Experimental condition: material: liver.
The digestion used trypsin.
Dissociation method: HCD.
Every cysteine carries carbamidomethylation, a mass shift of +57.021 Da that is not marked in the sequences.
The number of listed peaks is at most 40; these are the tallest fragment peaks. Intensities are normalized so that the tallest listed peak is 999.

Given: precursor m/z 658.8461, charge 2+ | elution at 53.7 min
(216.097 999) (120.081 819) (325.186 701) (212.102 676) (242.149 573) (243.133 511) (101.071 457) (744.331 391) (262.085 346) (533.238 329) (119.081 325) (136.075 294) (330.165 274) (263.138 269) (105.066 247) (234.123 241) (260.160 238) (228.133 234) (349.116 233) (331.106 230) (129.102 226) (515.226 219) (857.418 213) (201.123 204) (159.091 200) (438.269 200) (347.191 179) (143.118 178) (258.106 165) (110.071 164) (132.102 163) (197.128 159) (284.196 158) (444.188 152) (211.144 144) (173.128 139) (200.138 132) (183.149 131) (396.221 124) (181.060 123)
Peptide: TCSLAPNILSQL
P(correct): 99%
Competing matches: none
Modified residues: only the fixed ones
Formula: C56H97N15O19S
Calculated monoisotopic mass: 1315.6806 Da
Intensity explained: 47%
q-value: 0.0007
Neutral mass: 1315.678 Da
Matched peaks: 101.07 -> imm(Q); 132.10 -> y1+; 242.15 -> y2-H2O+; 243.13 -> y2-NH3+; 260.16 -> y2+; 262.09 -> b2+; 325.19 -> internal PNI; 330.17 -> y3-NH3+; 331.11 -> b3-H2O+; 347.19 -> y3+; 349.12 -> b3+; 396.22 -> internal LAPN; 438.27 -> internal PNIL; 444.19 -> b4-H2O+; 515.23 -> b5-H2O+; 533.24 -> b5+; 744.33 -> b7+; 857.42 -> b8+